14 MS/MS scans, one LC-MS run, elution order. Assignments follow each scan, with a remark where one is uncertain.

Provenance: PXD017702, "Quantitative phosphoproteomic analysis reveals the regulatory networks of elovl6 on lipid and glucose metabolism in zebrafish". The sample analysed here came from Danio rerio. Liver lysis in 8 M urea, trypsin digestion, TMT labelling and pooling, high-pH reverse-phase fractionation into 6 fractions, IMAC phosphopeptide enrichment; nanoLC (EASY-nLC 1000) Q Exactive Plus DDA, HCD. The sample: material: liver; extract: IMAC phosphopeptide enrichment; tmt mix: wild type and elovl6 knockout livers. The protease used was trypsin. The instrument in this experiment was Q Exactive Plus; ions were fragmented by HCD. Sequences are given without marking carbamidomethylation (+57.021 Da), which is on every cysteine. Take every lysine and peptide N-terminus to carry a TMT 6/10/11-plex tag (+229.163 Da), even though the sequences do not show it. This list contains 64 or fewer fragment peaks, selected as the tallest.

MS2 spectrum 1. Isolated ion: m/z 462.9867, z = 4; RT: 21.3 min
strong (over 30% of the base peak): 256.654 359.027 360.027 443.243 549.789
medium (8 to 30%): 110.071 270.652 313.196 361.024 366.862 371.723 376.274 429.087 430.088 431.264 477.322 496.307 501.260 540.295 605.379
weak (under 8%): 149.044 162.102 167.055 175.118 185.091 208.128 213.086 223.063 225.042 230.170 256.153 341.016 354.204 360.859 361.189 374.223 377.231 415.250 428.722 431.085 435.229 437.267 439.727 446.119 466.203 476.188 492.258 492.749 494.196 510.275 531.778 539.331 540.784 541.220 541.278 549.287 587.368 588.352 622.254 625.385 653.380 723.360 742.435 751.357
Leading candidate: SGS[+79.9663]PLPN[+0.9840]GSHQTK
Estimated confidence: probable, 90%
Close rivals: none found
What each peak is: 110.071 (imm H); 230.170 (intact tag); 366.862 (y8+++); 371.723 (y4++); 374.223 (b2); 376.274 (y1); 443.243 (b3-H3PO4); 477.322 (y2); 492.258 (y7-H2O++); 492.749 (y7-NH3++); 494.196 (int PN[+0.9840]GSH); 501.260 (y7++); 540.295 (b4-H3PO4); 540.784 (y8-H2O++); 541.220 (b3); 541.278 (y8-NH3++); 549.789 (y8++); 587.368 (y3-H2O); 588.352 (y3-NH3); 605.379 (y3); 622.254 (int PN[+0.9840]GSHQ); 653.380 (b5-H3PO4); 723.360 (a5); 742.435 (y4); 751.357 (b5)

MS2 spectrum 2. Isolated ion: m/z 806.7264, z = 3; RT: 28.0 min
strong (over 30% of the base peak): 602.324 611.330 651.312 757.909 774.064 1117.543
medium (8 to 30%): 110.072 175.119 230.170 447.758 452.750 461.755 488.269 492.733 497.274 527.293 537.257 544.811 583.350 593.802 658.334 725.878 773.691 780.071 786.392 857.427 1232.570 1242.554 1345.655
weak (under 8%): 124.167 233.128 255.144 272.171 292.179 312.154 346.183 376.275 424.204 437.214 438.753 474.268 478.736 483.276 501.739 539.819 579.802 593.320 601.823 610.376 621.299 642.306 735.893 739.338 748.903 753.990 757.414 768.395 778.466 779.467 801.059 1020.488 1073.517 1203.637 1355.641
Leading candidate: RQS[+79.9663]PSHAIDPYAQMPGTPR
Estimated confidence: secure, 98%
Close rivals: none found
What each peak is: 110.072 (imm H); 175.119 (y1); 230.170 (intact tag); 255.144 (y2-NH3); 272.171 (y2); 292.179 (b3-H3PO4++); 424.204 (b5-H2O++); 437.214 (int HAID); 452.750 (b6-H3PO4++); 488.269 (b7-H3PO4++); 492.733 (b6-H2O++); 501.739 (b6++); 527.293 (y5); 537.257 (b7++); 544.811 (b8-H3PO4++); 583.350 (b3-H3PO4); 593.802 (b8++); 602.324 (b9-H3PO4++); 621.299 (int PSHAID); 642.306 (b9-H2O++); 651.312 (b9++); 658.334 (y6); 774.064 (precursor-H3PO4+++); 786.392 (y7); 857.427 (y8); 1020.488 (y9); 1073.517 (b7); 1117.543 (y10); 1203.637 (b9-H3PO4); 1232.570 (y11); 1345.655 (y12)

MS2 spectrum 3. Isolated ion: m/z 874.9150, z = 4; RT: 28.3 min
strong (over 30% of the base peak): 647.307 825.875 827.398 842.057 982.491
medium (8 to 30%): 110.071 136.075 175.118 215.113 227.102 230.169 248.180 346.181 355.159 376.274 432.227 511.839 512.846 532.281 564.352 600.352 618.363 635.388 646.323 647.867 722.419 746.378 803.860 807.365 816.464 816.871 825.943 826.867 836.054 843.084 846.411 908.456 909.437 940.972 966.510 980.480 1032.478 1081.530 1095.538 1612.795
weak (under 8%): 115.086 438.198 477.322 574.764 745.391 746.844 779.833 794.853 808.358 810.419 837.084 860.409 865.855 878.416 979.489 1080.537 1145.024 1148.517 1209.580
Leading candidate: LSSTPTPPQRPSNCQT[+79.9663]PEQTAYVN[+0.9840]QTQR
Estimated confidence: favoured, 75%
Close rivals: LSSTPTPPQRPSNCQT[+79.9663]PEQ[+0.9840]TAYVNQTQR, outside chance, 10%
What each peak is for the first candidate: 136.075 (imm Y); 175.118 (y1); 230.169 (intact tag); 355.159 (int PEQ); 532.281 (y4); 600.352 (b4-H2O); 618.363 (b4); 647.307 (y5); 647.867 (b10++); 746.378 (y6); 816.464 (b6); 909.437 (y7); 940.972 (b15++); 980.480 (y8); 982.491 (b16-H3PO4++); 1081.530 (y9); 1095.538 (b18-H3PO4++); 1209.580 (y10)

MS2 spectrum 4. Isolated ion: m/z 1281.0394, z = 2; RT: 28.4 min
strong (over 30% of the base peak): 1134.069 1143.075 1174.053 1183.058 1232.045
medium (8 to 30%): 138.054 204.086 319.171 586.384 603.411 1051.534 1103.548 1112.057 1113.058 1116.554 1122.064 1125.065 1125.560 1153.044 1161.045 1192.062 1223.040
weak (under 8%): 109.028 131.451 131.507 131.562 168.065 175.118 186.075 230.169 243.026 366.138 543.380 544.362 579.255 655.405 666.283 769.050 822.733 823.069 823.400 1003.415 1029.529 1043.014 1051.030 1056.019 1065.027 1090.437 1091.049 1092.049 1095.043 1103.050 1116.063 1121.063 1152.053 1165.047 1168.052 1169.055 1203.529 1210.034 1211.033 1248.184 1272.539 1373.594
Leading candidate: LSRS[+79.9663]RT[+79.9663]TS[+79.9663]LSSSYSMEGSR
Estimated confidence: uncertain, 60%
Close rivals: LS[+79.9663]RSRT[+79.9663]TS[+79.9663]LSSSYSMEGSR, outside chance, 10%; LSRS[+79.9663]RT[+79.9663]T[+79.9663]SLSSSYSMEGSR, outside chance, 10%; LSRS[+79.9663]RTT[+79.9663]S[+79.9663]LSSSYSMEGSR, outside chance, 5%
What each peak is for the first candidate: 175.118 (y1); 230.169 (intact tag); 319.171 (y3); 579.255 (y5); 586.384 (b3); 655.405 (b4-H3PO4); 666.283 (y6); 1003.415 (y9); 1090.437 (y10); 1203.529 (y11); 1232.045 (precursor-H3PO4++); 1272.539 (precursor-NH3++); 1373.594 (y13-H3PO4)

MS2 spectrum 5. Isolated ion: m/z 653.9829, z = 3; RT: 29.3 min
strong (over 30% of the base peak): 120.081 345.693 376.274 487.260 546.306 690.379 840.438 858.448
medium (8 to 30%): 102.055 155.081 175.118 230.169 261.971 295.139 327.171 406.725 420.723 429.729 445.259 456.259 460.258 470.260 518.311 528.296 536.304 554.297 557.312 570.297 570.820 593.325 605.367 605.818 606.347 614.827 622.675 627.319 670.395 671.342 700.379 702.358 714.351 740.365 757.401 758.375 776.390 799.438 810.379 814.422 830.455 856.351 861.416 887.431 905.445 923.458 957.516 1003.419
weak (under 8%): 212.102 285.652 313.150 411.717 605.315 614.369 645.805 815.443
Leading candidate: SQTPGGTVFSTT[+79.9663]PGGTR
Estimated confidence: secure, 98%
Close rivals: none found
What each peak is: 120.081 (imm F); 155.081 (int PG); 175.118 (y1); 212.102 (int PGG); 230.169 (intact tag); 285.652 (y6-H3PO4++); 313.150 (int TPGG); 445.259 (b2); 487.260 (y5); 518.311 (a3); 528.296 (b3-H2O); 546.306 (b3); 570.297 (y6-H3PO4); 671.342 (y7-H3PO4); 700.379 (b5); 757.401 (b6); 758.375 (y8-H3PO4); 830.455 (a7); 840.438 (b7-H2O); 856.351 (y8); 858.448 (b7); 905.445 (y9-H3PO4); 957.516 (b8); 1003.419 (y9)

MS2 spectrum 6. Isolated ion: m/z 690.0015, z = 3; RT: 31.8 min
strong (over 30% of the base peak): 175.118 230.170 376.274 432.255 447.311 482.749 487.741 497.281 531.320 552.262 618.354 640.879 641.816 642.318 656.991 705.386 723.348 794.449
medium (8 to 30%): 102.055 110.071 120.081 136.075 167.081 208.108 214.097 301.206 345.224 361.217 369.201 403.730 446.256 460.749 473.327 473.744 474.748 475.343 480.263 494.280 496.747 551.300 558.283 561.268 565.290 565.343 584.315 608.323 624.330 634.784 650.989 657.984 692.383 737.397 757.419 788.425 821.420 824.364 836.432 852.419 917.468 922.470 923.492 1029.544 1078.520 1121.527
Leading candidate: YTPTETSS[+79.9663]PPLSPPQR with an M+1 precursor
Estimated confidence: favoured, 65%
Close rivals: YTPTETS[+79.9663]SPPLSPPQR with an M+1 precursor, outside chance, 25%
What each peak is for the first candidate: 102.055 (imm E); 136.075 (imm Y); 175.118 (y1); 230.170 (intact tag); 446.256 (y8++); 494.280 (b2); 497.281 (y4); 584.315 (y5); 692.383 (b4); 794.449 (y7); 821.420 (b5); 922.470 (b6); 1078.520 (b8-H3PO4)

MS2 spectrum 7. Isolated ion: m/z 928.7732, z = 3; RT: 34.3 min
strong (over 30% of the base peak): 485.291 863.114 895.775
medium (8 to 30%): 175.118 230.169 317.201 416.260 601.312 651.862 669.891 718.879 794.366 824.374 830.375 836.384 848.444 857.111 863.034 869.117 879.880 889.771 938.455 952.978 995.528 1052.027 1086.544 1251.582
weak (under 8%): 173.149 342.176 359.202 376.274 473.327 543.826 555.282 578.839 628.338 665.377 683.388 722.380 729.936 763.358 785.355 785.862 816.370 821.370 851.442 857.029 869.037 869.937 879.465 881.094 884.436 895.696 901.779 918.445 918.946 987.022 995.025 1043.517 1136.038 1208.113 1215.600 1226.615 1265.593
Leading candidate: SVS[+79.9663]PTPS[+79.9663]FSSDSEKTPDQIR with an M+1 precursor
Estimated confidence: uncertain, 40%
Close rivals: SVS[+79.9663]PTPSFSS[+79.9663]DSEKTPDQIR with an M+1 precursor, outside chance, 20%; SVS[+79.9663]PTPSFS[+79.9663]SDSEKTPDQIR with an M+1 precursor, outside chance, 20%
What each peak is for the first candidate: 175.118 (y1); 230.169 (intact tag); 317.201 (b1); 416.260 (y3); 485.291 (b3-H3PO4); 543.826 (y7++); 628.338 (y5); 651.862 (y9++); 683.388 (b5-H3PO4); 763.358 (b5-H2O); 869.937 (y13++); 895.775 (precursor-H3PO4+++); 952.978 (y15-H3PO4++); 1052.027 (y17-H3PO4++)

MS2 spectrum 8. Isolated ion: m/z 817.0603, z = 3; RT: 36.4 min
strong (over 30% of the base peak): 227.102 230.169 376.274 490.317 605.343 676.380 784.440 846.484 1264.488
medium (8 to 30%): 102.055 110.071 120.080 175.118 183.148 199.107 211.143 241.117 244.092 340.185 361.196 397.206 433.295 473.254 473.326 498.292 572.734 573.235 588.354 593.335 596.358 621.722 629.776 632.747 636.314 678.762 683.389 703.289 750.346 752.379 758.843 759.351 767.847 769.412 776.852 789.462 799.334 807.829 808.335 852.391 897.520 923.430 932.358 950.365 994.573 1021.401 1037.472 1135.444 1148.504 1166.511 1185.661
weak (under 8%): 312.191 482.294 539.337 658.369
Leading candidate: SSS[+79.9663]YSEANEPELGLAN[+0.9840]GGK
Estimated confidence: probable, 90%
Close rivals: none found
What each peak is: 102.055 (imm E); 199.107 (int EP-CO); 227.102 (int EP); 230.169 (intact tag); 244.092 (int NE); 340.185 (int PEL); 376.274 (y1); 397.206 (int PELG); 433.295 (y2); 473.254 (b3-H3PO4); 490.317 (y3); 593.335 (y10++); 605.343 (y4); 636.314 (b4-H3PO4); 676.380 (y5); 789.462 (y6); 846.484 (y7); 852.391 (b6-H3PO4); 923.430 (b7-H3PO4); 932.358 (b6-H2O); 950.365 (b6); 1021.401 (b7); 1037.472 (b8-H3PO4); 1135.444 (b8); 1166.511 (b9-H3PO4); 1185.661 (y10); 1264.488 (b9)

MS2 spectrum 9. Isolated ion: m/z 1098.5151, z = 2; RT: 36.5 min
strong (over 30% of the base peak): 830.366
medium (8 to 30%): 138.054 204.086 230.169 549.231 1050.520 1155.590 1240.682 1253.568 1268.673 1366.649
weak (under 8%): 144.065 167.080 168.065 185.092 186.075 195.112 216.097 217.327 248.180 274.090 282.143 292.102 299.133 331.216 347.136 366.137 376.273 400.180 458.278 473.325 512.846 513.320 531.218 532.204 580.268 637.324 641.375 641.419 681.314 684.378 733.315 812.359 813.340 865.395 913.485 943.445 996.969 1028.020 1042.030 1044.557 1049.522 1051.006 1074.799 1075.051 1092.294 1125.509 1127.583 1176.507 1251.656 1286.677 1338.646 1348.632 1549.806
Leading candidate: TLS[+79.9663]QGSQGGQLPPSPSNTM
Estimated confidence: probable, 85%
Close rivals: TLSQGS[+79.9663]QGGQLPPSPSNTM, outside chance, 10%
What each peak is for the first candidate: 167.080 (int PS-H2O); 185.092 (int PS); 195.112 (int PP); 216.097 (int SQ); 230.169 (intact tag); 282.143 (int PPS); 299.133 (int PSN); 331.216 (b1); 347.136 (y3-H2O); 400.180 (int PSNT); 513.320 (b3-H3PO4); 531.218 (y5-H2O); 532.204 (y5-NH3); 549.231 (y5); 580.268 (int PPSPSN); 641.375 (b4-H3PO4); 733.315 (y7); 812.359 (y8-H2O); 813.340 (y8-NH3); 830.366 (y8); 865.395 (b6-H2O); 913.485 (b7-H3PO4); 943.445 (y9); 1049.522 (precursor-H3PO4++); 1125.509 (b9); 1155.590 (b10-H3PO4); 1253.568 (b10); 1268.673 (b11-H3PO4); 1338.646 (a11); 1348.632 (b11-H2O); 1366.649 (b11); 1549.806 (b14-H3PO4)

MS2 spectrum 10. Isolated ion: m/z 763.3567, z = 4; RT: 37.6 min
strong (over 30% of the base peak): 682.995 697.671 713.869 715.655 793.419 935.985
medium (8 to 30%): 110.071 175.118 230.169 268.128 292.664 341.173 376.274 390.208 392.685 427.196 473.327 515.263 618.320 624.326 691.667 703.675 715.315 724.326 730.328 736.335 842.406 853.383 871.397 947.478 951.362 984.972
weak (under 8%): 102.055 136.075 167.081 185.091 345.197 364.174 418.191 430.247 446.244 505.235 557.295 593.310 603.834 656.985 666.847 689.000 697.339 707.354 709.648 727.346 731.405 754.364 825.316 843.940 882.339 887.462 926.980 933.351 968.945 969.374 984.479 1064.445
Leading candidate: TDS[+79.9663]PN[+0.9840]GSLPSTPKS[+79.9663]DSELLDSQR
Estimated confidence: probable, 90%
Close rivals: none found
What each peak is: 102.055 (imm E); 175.118 (y1); 230.169 (intact tag); 390.208 (y3); 446.244 (b2); 505.235 (y4); 515.263 (b3-H3PO4); 618.320 (y5); 656.985 (y15+++); 727.346 (b5-H3PO4); 731.405 (y6); 793.419 (y12-H3PO4++); 825.316 (b5); 842.406 (y12++); 843.940 (y13-H3PO4++); 871.397 (b7-H3PO4); 882.339 (b6); 887.462 (y14-H3PO4++); 935.985 (y15-H3PO4++); 947.478 (y8); 951.362 (b7-H2O); 969.374 (b7); 984.479 (b8-H3PO4); 984.972 (y15++); 1064.445 (b8-H2O)

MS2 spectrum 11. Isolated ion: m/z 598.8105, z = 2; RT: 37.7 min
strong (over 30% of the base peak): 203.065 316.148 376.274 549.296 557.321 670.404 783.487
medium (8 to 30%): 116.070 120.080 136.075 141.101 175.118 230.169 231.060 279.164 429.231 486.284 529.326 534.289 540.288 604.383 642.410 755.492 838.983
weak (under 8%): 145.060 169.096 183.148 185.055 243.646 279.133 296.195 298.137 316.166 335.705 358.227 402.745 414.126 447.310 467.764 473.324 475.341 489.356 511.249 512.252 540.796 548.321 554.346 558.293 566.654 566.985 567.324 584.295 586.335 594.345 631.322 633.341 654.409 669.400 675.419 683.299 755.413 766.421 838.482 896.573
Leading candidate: QQALLLS[+79.9663]D
Estimated confidence: secure, 99%
Close rivals: none found
What each peak is: 203.065 (y2-H3PO4); 230.169 (intact tag); 316.148 (y3-H3PO4); 358.227 (b1); 414.126 (y3); 429.231 (y4-H3PO4); 486.284 (b2); 529.326 (a3); 557.321 (b3); 642.410 (a4); 670.404 (b4); 755.492 (a5); 783.487 (b5); 896.573 (b6)

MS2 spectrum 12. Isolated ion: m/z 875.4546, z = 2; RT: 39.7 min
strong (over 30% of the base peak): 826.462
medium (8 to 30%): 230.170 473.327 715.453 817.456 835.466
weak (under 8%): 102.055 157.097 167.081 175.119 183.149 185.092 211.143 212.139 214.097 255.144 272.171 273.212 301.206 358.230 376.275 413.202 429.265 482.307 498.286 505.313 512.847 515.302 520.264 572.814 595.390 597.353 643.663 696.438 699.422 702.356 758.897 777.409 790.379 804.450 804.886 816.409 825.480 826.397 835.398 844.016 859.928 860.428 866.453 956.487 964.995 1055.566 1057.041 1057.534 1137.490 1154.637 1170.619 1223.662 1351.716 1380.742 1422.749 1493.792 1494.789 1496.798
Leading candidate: AQS[+79.9663]VTEETLPIPR
Estimated confidence: secure, 99%
Close rivals: none found
What each peak is: 102.055 (imm E); 175.119 (y1); 183.149 (int LP-CO); 211.143 (int LP); 230.170 (intact tag); 255.144 (y2-NH3); 272.171 (y2); 273.212 (a1); 301.206 (b1); 429.265 (b2); 482.307 (y4); 498.286 (b3-H3PO4); 595.390 (y5); 597.353 (b4-H3PO4); 696.438 (y6); 825.480 (y7); 826.462 (precursor-H3PO4++); 866.453 (precursor-H2O++); 956.487 (b7-H3PO4); 1055.566 (y9); 1057.534 (b8-H3PO4); 1137.490 (b8-H2O); 1154.637 (y10); 1170.619 (b9-H3PO4); 1223.662 (y11-H3PO4); 1351.716 (y12-H3PO4); 1380.742 (b11-H3PO4)

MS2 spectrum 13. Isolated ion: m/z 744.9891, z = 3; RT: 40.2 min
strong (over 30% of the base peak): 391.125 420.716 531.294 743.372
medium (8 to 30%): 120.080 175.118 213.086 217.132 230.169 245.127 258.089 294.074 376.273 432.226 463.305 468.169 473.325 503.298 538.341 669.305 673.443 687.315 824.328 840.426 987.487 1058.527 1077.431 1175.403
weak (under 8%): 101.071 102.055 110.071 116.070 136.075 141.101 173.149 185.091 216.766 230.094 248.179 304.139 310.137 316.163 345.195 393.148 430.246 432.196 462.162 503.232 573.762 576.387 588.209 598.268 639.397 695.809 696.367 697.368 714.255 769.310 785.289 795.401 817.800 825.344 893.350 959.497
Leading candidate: DSVPDPFAPSS[+79.9663]PHQAPCD
Estimated confidence: probable, 95%
Close rivals: none found
What each peak is: 101.071 (imm Q); 110.071 (imm H); 120.080 (imm F); 185.091 (int PS); 213.086 (int PD); 217.132 (int PF-CO); 230.094 (int PC-CO); 230.169 (intact tag); 245.127 (int PF); 258.089 (int PC); 294.074 (y2); 310.137 (int PDP); 316.163 (int PFA); 345.195 (b1); 391.125 (y3); 432.226 (b2); 462.162 (y4); 503.298 (a3); 531.294 (b3); 588.209 (y10++); 714.255 (int PSS[+79.9663]PHQ); 743.372 (b5); 824.328 (y7); 840.426 (b6); 893.350 (y8-H3PO4); 959.497 (a7); 987.487 (b7); 1058.527 (b8); 1077.431 (y10-H3PO4); 1175.403 (y10)

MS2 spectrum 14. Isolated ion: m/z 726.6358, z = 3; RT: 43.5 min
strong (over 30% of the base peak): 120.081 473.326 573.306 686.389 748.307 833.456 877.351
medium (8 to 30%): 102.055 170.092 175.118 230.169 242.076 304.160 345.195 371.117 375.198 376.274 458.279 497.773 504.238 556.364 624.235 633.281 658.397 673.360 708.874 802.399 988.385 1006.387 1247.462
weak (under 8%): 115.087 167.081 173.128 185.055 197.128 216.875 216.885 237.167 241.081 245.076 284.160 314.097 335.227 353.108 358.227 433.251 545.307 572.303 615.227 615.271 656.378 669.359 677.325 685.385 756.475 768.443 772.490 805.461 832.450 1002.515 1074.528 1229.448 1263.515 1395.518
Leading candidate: DIDLFGS[+79.9663]DEEDEEAER
Estimated confidence: secure, 99%
Close rivals: none found
What each peak is: 102.055 (imm E); 120.081 (imm F); 175.118 (y1); 230.169 (intact tag); 245.076 (int DE); 304.160 (y2); 345.195 (b1); 375.198 (y3); 458.279 (b2); 504.238 (y4); 545.307 (a3); 573.306 (b3); 615.271 (y5-H2O); 624.235 (y11-H3PO4++); 633.281 (y5); 658.397 (a4); 686.389 (b4); 748.307 (y6); 805.461 (a5); 833.456 (b5); 877.351 (y7); 988.385 (y8-H2O); 1006.387 (y8); 1074.528 (b8-H3PO4); 1247.462 (y11-H3PO4)